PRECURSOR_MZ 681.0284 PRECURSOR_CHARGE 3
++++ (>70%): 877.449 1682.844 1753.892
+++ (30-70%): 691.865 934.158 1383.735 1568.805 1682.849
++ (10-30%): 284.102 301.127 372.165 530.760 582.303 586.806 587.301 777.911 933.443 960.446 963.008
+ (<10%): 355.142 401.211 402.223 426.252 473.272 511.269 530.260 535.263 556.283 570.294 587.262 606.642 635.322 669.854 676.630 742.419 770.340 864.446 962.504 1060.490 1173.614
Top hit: AQATHWGAHVLPIWNALGV (0.99)
Mods: none | Calculated monoisotopic mass: 2040.0694 Da | Precursor mass error: -2.9 ppm | Intensity explained: 55% | Backbone bonds with an ion: 9 of 18 | From protein: Methyltransferase (CCNA_01069, A0A0H3C8J9) | Residues: 493-511 | Organism: Caulobacter vibrioides | Residues whose order the peaks leave open: A1-H9, L17-G18
Fragment ions:
- 1753.892: b16
- 877.449: b16²⁺
- 1568.805: b14
- 1682.849: b15
- 691.865: b13²⁺
- 960.446: b9
- 586.806: b11²⁺
- 582.303: internal-PIWNA
- 372.165: internal-WNA
- 530.760: b10²⁺ M+1
- 963.008: b18²⁺ M+1
- 530.260: b10²⁺
- 635.322: b12²⁺
- 962.504: b18²⁺
- 511.269: internal-PIWN
- 473.272: y5

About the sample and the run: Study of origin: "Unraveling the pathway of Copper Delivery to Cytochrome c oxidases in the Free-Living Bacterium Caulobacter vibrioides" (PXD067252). Sampled organism(s): Caulobacter vibrioides NA1000. Sample conditions: strain: NA1000; material: whole cells. The digest was prepared with trypsin. MS/MS acquired on timsTOF Pro.